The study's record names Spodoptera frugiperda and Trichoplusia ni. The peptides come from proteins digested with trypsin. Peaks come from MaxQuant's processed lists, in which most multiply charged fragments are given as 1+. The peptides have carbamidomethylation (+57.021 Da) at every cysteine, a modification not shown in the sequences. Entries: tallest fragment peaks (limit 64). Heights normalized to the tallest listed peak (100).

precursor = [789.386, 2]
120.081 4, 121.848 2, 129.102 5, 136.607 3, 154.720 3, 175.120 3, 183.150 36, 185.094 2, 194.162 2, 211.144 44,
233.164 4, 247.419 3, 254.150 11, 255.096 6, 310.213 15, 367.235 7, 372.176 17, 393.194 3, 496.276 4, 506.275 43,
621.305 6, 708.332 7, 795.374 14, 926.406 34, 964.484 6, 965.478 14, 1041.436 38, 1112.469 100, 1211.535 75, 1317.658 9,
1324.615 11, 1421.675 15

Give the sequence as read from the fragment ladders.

Neutral precursor mass: 1576.757 Da, from m/z 789.386 at charge 2+.

y series (read from the C-terminus; start 19.018, water plus a proton):
y1 175.120: +156.102 = R
y3 393.194: +218.074 = possibly A + M(+15.99), or M + S (order not shown)
y4 506.275: +113.081 = L/I
y5 621.305: +115.030 = possibly D
y6 708.332: +87.027 = S
y7 795.374: +87.042 = S
y8 926.406: +131.032 = M
y9 1041.436: +115.030 = D
y10 1112.469: +71.033 = A
y11 1211.535: +99.066 = V
y12 1324.615: +113.080 = L/I
y13 1421.675: +97.060 = P
Beyond the last y ion, up to the whole peptide (MH+): 156.09 = possibly R, or G + V (order not shown)

Start at 1.007 (a proton) and follow the b series from the N-terminus:
b 254.150: +253.143 = possibly P + R (order not shown)
b 367.235: +113.085 = L/I

Reading, N- to C-terminus: [156.09]PLVADMSS[115.030]L[218.074]R (unresolved stretches are given as masses). I and L are not distinguished.

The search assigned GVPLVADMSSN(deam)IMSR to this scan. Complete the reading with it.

- GV: calculated 156.090, observed 156.09
- N(deam): calculated 115.027, observed 115.030
- MS: calculated 218.073, observed 218.074
Total: 1576.759 Da calculated, 1576.757 Da from the precursor.

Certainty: 99%
Identified fragments: 129.102 -> a_2 | 175.120 -> y_1 | 183.150 -> internal-PL-CO | 211.144 -> internal-PL | 254.150 -> b_3 | 310.213 -> internal-VPL | 367.235 -> b_4 | 393.194 -> y_3 | 496.276 -> internal-PLVAD | 506.275 -> y_4 | 621.305 -> y_5 | 708.332 -> y_6 | 795.374 -> y_7 | 926.406 -> y_8 | 1041.436 -> y_9 | 1112.469 -> y_10 | 1211.535 -> y_11 | 1324.615 -> y_12 | 1421.675 -> y_13